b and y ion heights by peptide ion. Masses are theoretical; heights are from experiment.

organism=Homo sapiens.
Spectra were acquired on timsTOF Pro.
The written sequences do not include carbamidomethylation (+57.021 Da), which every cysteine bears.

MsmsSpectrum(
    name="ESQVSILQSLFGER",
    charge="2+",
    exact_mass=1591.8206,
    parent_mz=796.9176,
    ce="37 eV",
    masses=[304.162, 345.140, 361.183, 444.209, 508.251, 531.241, 621.336, 644.325, 708.367, 757.409, 836.426, 885.468, 949.510, 972.500, 1062.594, 1149.626, 1232.652, 1248.695],
    heights=[267, 810, 689, 625, 999, 301, 931, 184, 640, 373, 601, 340, 679, 393, 189, 587, 145, 170],
    ann=["y2", "b3", "y3", "b4", "y4", "b5", "y5", "b6", "y6", "b7", "y7", "b8", "y8", "b9", "y9", "y10", "b11", "y11"]
)

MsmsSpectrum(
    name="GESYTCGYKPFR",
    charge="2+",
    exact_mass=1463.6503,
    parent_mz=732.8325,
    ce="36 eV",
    masses=[187.071, 274.103, 322.187, 419.240, 437.167, 538.214, 547.335, 710.398, 755.266, 767.420, 918.330, 927.451, 1028.498, 1046.425, 1191.562, 1278.594],
    heights=[171, 666, 250, 999, 120, 384, 527, 356, 106, 985, 194, 305, 245, 222, 97, 116],
    ann=["b2", "b3", "y2", "y3", "b4", "b5", "y4", "y5", "b7", "y6", "b8", "y7", "y8", "b9", "y9", "y10"]
)

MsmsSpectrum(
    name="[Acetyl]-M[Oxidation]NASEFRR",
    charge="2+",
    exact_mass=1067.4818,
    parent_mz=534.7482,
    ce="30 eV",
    masses=[190.053, 304.096, 331.220, 375.133, 462.165, 478.288, 607.331, 694.363, 765.400, 879.443, 894.377],
    heights=[808, 818, 890, 708, 563, 772, 808, 627, 490, 999, 300],
    ann=["b1", "b2", "y2", "b3", "b4", "y3", "y4", "y5", "y6", "y7", "b7"]
)